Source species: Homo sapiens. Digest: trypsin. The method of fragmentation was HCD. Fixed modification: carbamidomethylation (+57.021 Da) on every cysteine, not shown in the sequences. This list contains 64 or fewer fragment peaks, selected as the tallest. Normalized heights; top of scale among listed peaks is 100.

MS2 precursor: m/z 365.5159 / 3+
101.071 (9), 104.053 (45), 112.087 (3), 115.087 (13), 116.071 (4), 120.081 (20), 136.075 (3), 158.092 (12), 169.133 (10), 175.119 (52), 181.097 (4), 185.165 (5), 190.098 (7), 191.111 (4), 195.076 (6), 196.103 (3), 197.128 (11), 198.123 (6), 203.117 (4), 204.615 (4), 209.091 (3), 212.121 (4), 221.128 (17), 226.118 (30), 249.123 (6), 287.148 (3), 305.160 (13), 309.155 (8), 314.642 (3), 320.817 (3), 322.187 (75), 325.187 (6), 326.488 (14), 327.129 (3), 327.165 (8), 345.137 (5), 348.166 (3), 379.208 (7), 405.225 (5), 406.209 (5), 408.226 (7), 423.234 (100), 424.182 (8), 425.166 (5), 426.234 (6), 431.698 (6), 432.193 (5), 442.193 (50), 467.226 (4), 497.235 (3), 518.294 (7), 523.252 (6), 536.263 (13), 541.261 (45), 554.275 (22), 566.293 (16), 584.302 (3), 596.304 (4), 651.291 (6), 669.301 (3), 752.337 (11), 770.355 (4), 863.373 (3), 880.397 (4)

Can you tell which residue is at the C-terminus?
R, arginine.

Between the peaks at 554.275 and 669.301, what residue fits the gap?
Difference 115.026, in line with aspartate (D) (residue mass 115.027).

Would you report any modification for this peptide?
None to report.

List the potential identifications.
VPQTDMTFR - 0.98

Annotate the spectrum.
175.119	y1
322.187	y2
423.234	y3
212.121	y3++
554.275	y4
669.301	y5
770.355	y6
197.128	b2
325.187	b3
426.234	b4
541.261	b5
158.092	y1-NH3
305.160	y2-NH3
405.225	y3-H2O
406.209	y3-NH3
203.117	y3-H2O++
536.263	y4-H2O
651.291	y5-H2O
752.337	y6-H2O
880.397	y7-H2O
408.226	b4-H2O
523.252	b5-H2O
169.133	a2
198.123	internal PQ-CO
221.128	internal TF-CO
226.118	internal PQ
249.123	internal TF
309.155	internal PQT-H2O
327.165	internal PQT
442.193	internal PQTD
101.071	immonium Q
104.053	immonium M
112.087	immonium R-NH3
120.081	immonium F

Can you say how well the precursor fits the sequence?
The calculated m/z comes out at 365.5148, for an error of +3.0 ppm.

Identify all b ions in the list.
b2, b3, b4 and b5.